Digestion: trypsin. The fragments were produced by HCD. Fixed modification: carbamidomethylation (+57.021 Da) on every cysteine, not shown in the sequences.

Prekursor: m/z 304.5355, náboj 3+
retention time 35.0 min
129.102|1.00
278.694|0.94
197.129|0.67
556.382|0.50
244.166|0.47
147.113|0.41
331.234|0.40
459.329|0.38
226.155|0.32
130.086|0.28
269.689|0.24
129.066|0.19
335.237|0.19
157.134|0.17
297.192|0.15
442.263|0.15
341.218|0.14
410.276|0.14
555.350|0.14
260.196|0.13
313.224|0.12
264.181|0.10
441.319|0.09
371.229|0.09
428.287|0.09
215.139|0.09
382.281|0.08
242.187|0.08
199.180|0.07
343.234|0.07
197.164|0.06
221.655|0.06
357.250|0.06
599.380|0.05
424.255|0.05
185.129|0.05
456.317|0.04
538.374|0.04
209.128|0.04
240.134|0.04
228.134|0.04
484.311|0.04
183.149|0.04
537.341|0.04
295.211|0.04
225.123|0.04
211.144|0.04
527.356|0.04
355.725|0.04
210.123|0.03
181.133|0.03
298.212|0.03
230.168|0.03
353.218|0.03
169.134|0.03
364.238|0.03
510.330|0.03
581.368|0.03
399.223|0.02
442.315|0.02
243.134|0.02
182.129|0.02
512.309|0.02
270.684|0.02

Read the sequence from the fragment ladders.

Given a precursor m/z of 304.5355 and a charge of 3+, the neutral mass equals 910.585 Da.

The y ions, taken from the C-terminus, build up from water plus a proton (19.018):
y1 147.113: +128.095 = K
y2 260.196: +113.083 = L/I
y3 331.234: +71.038 = A
y4 459.329: +128.095 = K
y5 556.382: +97.053 = P
Step from the final y ion to the whole peptide (MH+): 355.21 = unidentified residues

Reading from the N-terminal end, the b series starts at a proton (1.007):
b2 243.134: +242.127 = a gap that could be E + L/I, or K + N
b ion 581.368: +338.234 = unidentified residues
From the end of the b ladder to the whole peptide (MH+, less water): 312.21 = a mass that would fit R + R

Joining the ladders at b 243.134 and y 556.382: 113.08 = L/I

So far the sequence reads (242.127 Da)LPKALK, with masses in place of the unread parts. Any L could be I.

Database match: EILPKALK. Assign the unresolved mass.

242.127: EI, 242.127 by calculation
Peptide mass: 910.585 Da (calculated).

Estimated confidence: 0.99
Annotation:
- y1-18, 129.102
- y5(2+), 278.694
- y5, 556.382
- y1, 147.113
- y3, 331.234
- y4, 459.329
- y1-17, 130.086
- y6(2+), 335.237
- int PKA, 297.192
- int LPKA, 410.276
- y2, 260.196
- y3-18, 313.224
- y4-18, 441.319
- a2, 215.139
- y2-18, 242.187
- y4-17(2+), 221.655
- b2-18, 225.123
- y4(2+), 230.168
- b5, 581.368
- b2, 243.134